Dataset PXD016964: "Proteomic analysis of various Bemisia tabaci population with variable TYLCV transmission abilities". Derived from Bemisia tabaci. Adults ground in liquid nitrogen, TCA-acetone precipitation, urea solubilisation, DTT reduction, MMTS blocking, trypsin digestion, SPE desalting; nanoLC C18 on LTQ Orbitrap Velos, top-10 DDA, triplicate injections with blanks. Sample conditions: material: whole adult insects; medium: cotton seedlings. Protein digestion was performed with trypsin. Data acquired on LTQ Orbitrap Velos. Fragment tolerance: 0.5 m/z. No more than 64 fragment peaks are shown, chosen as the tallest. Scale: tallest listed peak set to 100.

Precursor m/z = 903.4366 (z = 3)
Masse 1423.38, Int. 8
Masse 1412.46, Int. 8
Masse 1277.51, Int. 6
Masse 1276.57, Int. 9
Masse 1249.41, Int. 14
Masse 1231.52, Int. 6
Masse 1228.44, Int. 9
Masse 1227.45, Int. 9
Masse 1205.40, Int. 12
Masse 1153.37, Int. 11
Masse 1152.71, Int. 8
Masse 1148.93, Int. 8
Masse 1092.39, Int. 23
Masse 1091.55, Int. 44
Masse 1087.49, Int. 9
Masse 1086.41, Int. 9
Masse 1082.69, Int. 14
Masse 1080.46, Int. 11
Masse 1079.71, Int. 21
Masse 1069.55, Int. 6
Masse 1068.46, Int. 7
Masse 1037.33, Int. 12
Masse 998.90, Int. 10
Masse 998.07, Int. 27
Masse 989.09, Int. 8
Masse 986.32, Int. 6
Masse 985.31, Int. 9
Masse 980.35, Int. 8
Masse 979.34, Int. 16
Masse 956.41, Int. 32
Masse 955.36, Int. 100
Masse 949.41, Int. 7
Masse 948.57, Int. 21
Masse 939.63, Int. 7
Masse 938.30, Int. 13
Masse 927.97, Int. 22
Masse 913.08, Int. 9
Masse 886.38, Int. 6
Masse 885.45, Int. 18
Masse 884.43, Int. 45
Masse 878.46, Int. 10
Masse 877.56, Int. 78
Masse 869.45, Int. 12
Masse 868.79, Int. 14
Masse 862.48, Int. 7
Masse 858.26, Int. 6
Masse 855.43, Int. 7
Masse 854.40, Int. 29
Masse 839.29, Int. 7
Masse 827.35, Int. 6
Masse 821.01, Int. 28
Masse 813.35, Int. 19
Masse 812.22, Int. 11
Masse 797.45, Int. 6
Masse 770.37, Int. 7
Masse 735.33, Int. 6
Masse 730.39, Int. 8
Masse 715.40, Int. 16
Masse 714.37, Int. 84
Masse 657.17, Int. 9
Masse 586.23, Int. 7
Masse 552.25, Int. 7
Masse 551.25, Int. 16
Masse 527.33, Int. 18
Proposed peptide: AVELNPTEMTYYNNIAAVYFEQK - 99%
Monoisotopic mass: 2707.2840 Da; Cleavages seen: 13 of 22; Protein match: Stress-induced-phosphoprotein 1 (BEMITA_LOCUS11563, A0A9P0CD75); Protein positions: 267-289; Protein's organism: Bemisia tabaci; Measured neutral mass: 2707.288 Da
Fragment annotation: 527.33: b5, 551.25: y4, 552.25: y4+i, 714.37: y5, 715.40: y5+i, 730.39: y12^2, 813.35: y6, 821.01: b14^2, 854.40: b8, 855.43: b8+i, 862.48: y14^2, 877.56: b15^2, 884.43: y7, 885.45: y7+i, 913.08: b16^2, 927.97: y15^2, 939.63: b17-18^2, 948.57: b17^2, 955.36: y8, 956.41: y8+i, 985.31: b9, 986.32: b9+i, 989.09: b18-18^2, 998.07: b18^2, 1079.71: b19^2, 1086.41: b10, 1091.55: y18^2, 1153.37: b20^2, 1205.40: y20^2, 1231.52: b11-18, 1249.41: b11